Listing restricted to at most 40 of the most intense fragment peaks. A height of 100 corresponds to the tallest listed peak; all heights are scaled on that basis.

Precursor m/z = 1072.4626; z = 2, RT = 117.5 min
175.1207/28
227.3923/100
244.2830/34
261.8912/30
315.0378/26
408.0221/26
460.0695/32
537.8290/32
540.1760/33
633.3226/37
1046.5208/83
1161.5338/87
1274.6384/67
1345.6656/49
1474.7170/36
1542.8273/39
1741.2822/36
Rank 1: MDEYMEALDGQLDEISER
Confidence: 0.90
Modifications: none; Elemental formula: C88H138N22O36S2; Calculated monoisotopic mass: 2142.9086 Da; Mass error: +1.0 ppm; Explained intensity: 50%; Backbone bonds with an ion: 7 of 17; Source protein: Non-heme iron-containing ferritin (SPD_1402, A0A0H2ZMB7); Protein's organism: Streptococcus pneumoniae; Order not fixed by the main ion series: M1-M5, G10-D13, E14-E17
Explained peaks: 175.12 [y1] | 633.32 [y5] | 1046.52 [y9] | 1161.53 [y10] | 1274.64 [y11] | 1345.67 [y12] | 1474.72 [y13]

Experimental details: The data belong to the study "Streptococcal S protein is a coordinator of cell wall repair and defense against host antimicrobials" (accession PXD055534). This sample is of Streptococcus pneumoniae D39 origin. The study examines how the conserved streptococcal S protein (Ess) coordinates cell wall repair and modification in Streptococcus pneumoniae. Proteins interacting with the S protein were identified by GFP-Trap pull-down of a GFP-Ess fusion strain compared with a strain expressing GFP alone as a negative control, followed by LC-MS/MS. Recorded for this sample: strain: D39; material: cell lysate; medium: C+Y medium; time: exponential phase (OD600 0.2); extract: GFP-Trap pull-down. Proteolysis was carried out with trypsin. Measured on Orbitrap Exploris 480.